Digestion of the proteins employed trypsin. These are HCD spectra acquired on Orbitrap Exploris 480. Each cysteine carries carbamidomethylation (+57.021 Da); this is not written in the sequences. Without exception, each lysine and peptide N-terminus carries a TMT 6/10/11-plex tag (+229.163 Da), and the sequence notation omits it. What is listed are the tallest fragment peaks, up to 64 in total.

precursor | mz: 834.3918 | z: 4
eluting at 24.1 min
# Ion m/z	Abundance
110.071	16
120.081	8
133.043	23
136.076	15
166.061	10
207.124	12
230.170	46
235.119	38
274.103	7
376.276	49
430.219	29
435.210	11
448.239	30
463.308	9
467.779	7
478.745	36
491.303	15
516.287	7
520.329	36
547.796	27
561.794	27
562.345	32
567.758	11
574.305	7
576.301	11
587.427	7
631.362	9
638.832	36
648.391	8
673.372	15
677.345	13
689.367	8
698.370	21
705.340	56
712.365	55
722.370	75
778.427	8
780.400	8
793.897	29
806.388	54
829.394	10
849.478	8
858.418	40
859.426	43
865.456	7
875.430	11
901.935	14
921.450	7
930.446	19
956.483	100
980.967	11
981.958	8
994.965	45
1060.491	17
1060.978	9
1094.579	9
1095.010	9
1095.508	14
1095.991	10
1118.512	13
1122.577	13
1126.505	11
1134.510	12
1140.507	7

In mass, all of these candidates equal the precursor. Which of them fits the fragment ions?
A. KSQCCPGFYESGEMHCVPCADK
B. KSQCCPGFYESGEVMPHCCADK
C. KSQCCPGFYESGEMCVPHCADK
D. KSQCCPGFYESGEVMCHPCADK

KSQCCPGFYESGEMCVPHCADK, labeled C. Matching the b and y ions to the spectrum gives 15 for A, 14 for B, 20 for C and 16 for D.

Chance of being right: 99%
Explained peaks: 110.071 is Imm-H, 120.081 is Imm-F, 133.043 is Imm-C(cam), 136.076 is Imm-Y, 207.124 is int. PH-CO, 230.170 is tag ion, 235.119 is int. PH, 274.103 is int. ESG, 376.276 is y1, 430.219 is y5(2+), 478.745 is y6(2+), 491.303 is y2, 561.794 is b5(2+), 562.345 is y3, 587.427 is b1, 638.832 is b7(2+), 705.340 is y4-NH3, 712.365 is b8(2+), 722.370 is y4, 793.897 is b9(2+), 858.418 is b10(2+), 859.426 is y5, 901.935 is b11(2+), 930.446 is b12(2+), 956.483 is y6, 994.965 is b13(2+), 1060.491 is b14(2+), 1094.579 is a5, 1122.577 is b5, 1140.507 is b15(2+)